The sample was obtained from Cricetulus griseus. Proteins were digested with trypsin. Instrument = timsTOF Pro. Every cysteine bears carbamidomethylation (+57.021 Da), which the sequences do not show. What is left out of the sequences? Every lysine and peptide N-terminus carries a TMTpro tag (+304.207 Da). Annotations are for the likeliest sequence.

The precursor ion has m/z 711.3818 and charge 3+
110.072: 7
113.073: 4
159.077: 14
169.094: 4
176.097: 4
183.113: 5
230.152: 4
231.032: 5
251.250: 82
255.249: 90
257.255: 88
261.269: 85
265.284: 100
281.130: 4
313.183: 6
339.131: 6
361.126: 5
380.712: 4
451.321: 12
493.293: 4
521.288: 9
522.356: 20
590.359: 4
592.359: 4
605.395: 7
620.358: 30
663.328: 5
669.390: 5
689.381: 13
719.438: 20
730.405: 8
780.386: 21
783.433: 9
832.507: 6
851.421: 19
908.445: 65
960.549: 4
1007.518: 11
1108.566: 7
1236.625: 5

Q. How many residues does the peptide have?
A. Number of residues: 15.

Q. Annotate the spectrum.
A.
ion	m/z
y(1)+ +K	451.321
y(2)+ +A	522.356
y(3)+ +M(ox)	669.390
y(4)+ +N	783.433
b(2)+ +DT	521.288
b(3)+ +V	620.358
b(4)+ +C	780.386
b(5)+ +A	851.421
b(6)+ +G	908.445
b(7)+ +V	1007.518
b(8)+ +T	1108.566
b(10)+ +GA	1236.625
y(3)-CH4SO+	605.395
y(4)-CH4SO+	719.438
a(2)+	493.293
a(3)+	592.359

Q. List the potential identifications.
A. DTVCAGVTGAINM(ox)AK
Certainty: 99%
Also possible: -

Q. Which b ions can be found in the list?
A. b2, b3, b4, b5, b6, b7, b8 and b10.

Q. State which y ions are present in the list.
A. y1, y2, y3 and y4.

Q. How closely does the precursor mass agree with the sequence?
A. With a calculated m/z of 711.3827, the error comes to -1.3 ppm.

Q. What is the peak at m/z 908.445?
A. You are looking at b(6)+ at m/z 908.445, which corresponds to the first 6 residues (DTVCAG), charge 1+.